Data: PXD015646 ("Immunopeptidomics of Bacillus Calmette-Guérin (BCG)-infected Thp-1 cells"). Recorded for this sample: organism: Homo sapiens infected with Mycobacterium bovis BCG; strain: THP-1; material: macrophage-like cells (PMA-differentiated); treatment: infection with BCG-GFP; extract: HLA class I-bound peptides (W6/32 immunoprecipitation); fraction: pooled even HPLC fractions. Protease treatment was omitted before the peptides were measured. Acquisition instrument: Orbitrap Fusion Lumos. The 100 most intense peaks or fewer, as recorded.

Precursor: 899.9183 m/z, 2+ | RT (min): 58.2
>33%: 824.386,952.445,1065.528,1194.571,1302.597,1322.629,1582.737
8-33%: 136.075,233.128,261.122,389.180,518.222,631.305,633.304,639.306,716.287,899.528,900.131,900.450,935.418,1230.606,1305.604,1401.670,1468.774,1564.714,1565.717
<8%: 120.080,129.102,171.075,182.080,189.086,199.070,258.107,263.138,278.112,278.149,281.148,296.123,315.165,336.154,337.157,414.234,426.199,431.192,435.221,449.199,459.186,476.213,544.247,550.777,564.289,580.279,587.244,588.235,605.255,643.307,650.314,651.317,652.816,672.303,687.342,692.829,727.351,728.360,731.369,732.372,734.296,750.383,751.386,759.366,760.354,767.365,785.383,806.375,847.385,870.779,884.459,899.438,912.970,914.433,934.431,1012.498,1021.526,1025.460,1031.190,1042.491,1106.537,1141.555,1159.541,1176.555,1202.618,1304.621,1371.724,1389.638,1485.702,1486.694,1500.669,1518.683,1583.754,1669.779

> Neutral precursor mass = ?
The neutral mass is 1797.822 Da, from (m/z − 1.00728) × 2.

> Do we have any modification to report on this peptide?
No, nothing to report.

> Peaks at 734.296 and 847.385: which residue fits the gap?
The distance between the peaks is 113.089, which fits the residue mass of leucine or isoleucine (L/I), 113.084.

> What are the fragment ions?
immonium Y at 136.075; y1 at 182.080; a2 at 189.086; b2-H2O at 199.070; internal PY-CO at 233.128; internal QE at 258.107; internal PY at 261.122; y2-H2O at 263.138; y2 at 281.148; b3-H2O at 296.123; internal PYQ at 389.180; b4-H2O at 459.186; internal SPYQ at 476.213; internal PYQE at 518.222; b5-H2O at 587.244; b5 at 605.255; internal PYQEL at 631.305; y5 at 639.306; y11-H2O(2+) at 652.816; b6-H2O at 716.287; b6 at 734.296; internal PYQELQ at 759.366; y6 at 767.365; y7-H2O at 806.375; y7 at 824.386; b7 at 847.385; y8-H2O at 934.431; y8-NH3 at 935.418; y8 at 952.445; y9 at 1065.528; y10-H2O at 1176.555; y10 at 1194.571; y11-H2O at 1304.621; y11-NH3 at 1305.604; y11 at 1322.629; y12 at 1485.702; y12 iso1 at 1486.694; b13-H2O at 1500.669; b13 at 1518.683; y13 at 1582.737; y13 iso1 at 1583.754; y14 at 1669.779

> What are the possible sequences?
#1 ESPYQELQGQRSDVY: almost certain